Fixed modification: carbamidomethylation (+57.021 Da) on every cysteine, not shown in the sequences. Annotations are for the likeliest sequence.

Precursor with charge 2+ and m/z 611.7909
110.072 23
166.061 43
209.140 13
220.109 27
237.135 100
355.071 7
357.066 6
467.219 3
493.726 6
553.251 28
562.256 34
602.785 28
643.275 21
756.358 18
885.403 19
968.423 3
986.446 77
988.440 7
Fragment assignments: 643.275 [y5] | 756.358 [y6 +I] | 885.403 [y7 +E] | 986.446 [y8 +T] | 493.726 [y8^2] | 562.256 [y9^2 +H] | 237.135 [b2 +VH] | 467.219 [b4 +TE] | 553.251 [y9-18^2] | 209.140 [a2] | 602.785 [parent-18^2] | 110.072 [H immonium]
Suggested sequence: VHTEIGHNCR 99%
PTMs: only the fixed ones | Calculated monoisotopic mass: 1221.5673 Da | Precursor error: -0.0 ppm | Bonds covered: 5 of 9 | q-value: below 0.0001 | From protein: GTP pyrophosphokinase (relA, Q88MB8) | Position in protein: 441-450 | Organism: Pseudomonas putida | Observed mass: 1221.567 Da | Stretches of unproven order: G6-R10

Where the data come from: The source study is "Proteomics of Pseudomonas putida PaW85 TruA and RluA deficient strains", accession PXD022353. The biological material was derived from Pseudomonas putida KT2440. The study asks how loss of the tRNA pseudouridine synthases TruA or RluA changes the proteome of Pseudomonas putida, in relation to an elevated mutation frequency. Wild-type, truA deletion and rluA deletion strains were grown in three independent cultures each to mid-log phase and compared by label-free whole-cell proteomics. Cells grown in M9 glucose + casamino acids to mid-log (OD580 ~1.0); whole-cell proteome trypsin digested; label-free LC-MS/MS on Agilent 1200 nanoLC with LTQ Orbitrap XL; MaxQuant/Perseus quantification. The sample: strain: PaW85 (KT2440 isogenic); material: whole cells; genotype: wild type; medium: M9 glucose + casamino acids; time: mid-log phase. Enzyme used for proteolysis: trypsin. The instrument used was LTQ Orbitrap XL.